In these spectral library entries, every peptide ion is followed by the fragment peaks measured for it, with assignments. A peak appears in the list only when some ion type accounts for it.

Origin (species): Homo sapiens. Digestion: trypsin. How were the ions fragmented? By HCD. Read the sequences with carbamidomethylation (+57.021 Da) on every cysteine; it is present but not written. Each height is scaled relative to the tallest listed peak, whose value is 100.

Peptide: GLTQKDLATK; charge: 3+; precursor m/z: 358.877
mz:143.118 int:100 "a2"
mz:129.102 int:47 "y1-H2O"
mz:147.113 int:29 "y1"
mz:244.166 int:28 "a3"
mz:130.086 int:20 "y1-NH3"
mz:675.404 int:16 "y6"
mz:171.113 int:15 "b2"
mz:248.161 int:14 "y2"
mz:547.312 int:10 "y5"
mz:319.197 int:10 "y3"
mz:230.114 int:10 "internal-TQ"
mz:393.722 int:9 "y7-NH3++"
mz:452.758 int:8 "y8++"
mz:432.283 int:7 "y4"
mz:393.229 int:6 "y7-H2O++"
Estimated probability: 0.99